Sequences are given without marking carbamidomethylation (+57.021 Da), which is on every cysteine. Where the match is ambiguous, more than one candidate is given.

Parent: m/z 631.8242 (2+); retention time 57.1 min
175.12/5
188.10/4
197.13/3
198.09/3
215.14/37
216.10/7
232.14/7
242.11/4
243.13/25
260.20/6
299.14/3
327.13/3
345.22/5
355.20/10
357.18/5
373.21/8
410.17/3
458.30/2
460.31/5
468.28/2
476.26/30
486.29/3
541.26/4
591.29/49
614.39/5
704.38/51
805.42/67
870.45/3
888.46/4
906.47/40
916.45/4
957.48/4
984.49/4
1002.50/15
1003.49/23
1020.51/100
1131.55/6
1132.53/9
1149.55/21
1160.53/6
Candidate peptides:
#1 LENTTIDMLGR	almost certain, 99%
Modifications: none; Molecular formula: C52H91N15O19S; Calculated mass: 1261.6336 Da; Explained intensity: 87%; Cleavages seen: 10 of 10; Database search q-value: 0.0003
Marked peaks: {"1020.51": "y9", "805.42": "y7", "704.38": "y6", "591.29": "y5", "906.47": "y8", "215.14": "a2", "476.26": "y4", "243.13": "b2", "1003.49": "y9-17", "1149.55": "y10", "1002.50": "y9-18", "1132.53": "y10-17", "216.10": "internal NT", "232.14": "y2", "1131.55": "y10-18", "357.18": "b3", "345.22": "y3", "175.12": "y1", "888.46": "y8-18", "188.10": "internal NT-28", "541.26": "b5-18", "198.09": "internal NT-18"}

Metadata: Protease used: trypsin. MS instrument: Orbitrap Exploris 480.